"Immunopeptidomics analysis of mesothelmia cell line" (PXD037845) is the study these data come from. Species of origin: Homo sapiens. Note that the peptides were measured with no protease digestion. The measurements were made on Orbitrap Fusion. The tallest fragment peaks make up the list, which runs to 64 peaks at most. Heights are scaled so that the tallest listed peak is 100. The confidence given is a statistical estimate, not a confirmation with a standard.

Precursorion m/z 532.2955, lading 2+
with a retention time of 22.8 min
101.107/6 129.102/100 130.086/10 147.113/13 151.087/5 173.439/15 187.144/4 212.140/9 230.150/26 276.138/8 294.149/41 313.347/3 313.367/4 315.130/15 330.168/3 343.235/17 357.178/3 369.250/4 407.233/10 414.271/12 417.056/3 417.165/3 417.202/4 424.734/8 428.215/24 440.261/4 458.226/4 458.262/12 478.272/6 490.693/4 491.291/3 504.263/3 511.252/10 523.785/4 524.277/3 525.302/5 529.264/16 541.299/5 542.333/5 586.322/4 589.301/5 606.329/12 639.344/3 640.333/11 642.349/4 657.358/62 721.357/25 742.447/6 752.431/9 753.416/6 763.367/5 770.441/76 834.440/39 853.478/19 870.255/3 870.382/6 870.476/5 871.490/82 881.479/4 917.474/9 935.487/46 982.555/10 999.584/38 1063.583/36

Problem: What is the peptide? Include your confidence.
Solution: KTLDQAIM(ox)K
Confidence: very high, 99%
Competing matches: none in contention

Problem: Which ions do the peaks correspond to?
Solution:
- y(1)-H2O, 129.102
- y(8)-CH4SO, 871.490
- b(7), 770.441
- b(6), 657.358
- y(8), 935.487
- y(2), 294.149
- y(7), 834.440
- p, 1063.583
- b(2), 230.150
- y(6), 721.357
- internal-LDQA, 428.215
- b(8)-CH4SO, 853.478
- b(3), 343.235
- internal-DQA, 315.130
- y(1), 147.113
- y(5), 606.329
- b(4), 458.262
- y(4)-CH4SO, 414.271
- b(6)-NH3, 640.333
- y(3), 407.233
- y(1)-NH3, 130.086
- b(8), 917.474
- b(2)-H2O, 212.140
- b(7)-H2O, 752.431
- y(2)-H2O, 276.138
- a(1), 101.107
- a(7), 742.447
- y(4), 478.272
- b(7)-NH3, 753.416
- y(5)-CH4SO, 542.333
- y(5)-NH3, 589.301
- b(5), 586.322
- p-NH3(2+), 523.785
- internal-TLDQ, 458.226
- internal-LDQ, 357.178
- internal-TLD, 330.168
- b(6)-H2O, 639.344

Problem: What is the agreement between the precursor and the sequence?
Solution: The calculated m/z is 532.2944, so the error is +2.0 ppm.